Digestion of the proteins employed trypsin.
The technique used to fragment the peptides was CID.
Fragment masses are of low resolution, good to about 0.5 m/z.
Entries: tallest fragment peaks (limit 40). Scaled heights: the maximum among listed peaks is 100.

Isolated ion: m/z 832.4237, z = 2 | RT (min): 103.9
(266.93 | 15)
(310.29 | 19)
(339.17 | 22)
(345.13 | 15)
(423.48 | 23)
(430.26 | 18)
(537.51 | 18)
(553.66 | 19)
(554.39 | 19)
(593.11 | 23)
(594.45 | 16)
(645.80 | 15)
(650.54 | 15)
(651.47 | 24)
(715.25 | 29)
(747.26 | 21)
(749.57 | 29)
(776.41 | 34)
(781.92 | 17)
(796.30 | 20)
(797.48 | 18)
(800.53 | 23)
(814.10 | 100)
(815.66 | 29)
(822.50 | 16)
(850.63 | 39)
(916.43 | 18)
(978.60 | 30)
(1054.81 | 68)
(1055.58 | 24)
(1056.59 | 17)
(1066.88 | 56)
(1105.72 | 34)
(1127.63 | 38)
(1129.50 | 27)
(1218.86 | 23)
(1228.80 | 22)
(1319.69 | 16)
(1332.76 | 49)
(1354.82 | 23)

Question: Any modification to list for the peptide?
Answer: Yes, it is modified: oxidation on M3.

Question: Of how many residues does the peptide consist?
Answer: A total of 14 residues.

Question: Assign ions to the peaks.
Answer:
310.29,y2
423.48,y3
430.26,b4-NH3
537.51,y4
650.54,y5
749.57,y6
850.63,y7
1054.81,y9
1127.63,b10
1332.76,y11
1354.82,b12

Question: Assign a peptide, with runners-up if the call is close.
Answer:
1. LAM(+15.99)DYGFTVLNLYK | 0.99

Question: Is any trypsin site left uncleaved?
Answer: It has none.

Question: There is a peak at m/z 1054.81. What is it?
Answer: The annotation at m/z 1054.81 is y9, which stands for the last 9 residues (GFTVLNLYK), charge 1+.

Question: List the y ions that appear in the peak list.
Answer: y2, y3, y4, y5, y6, y7, y9 and y11.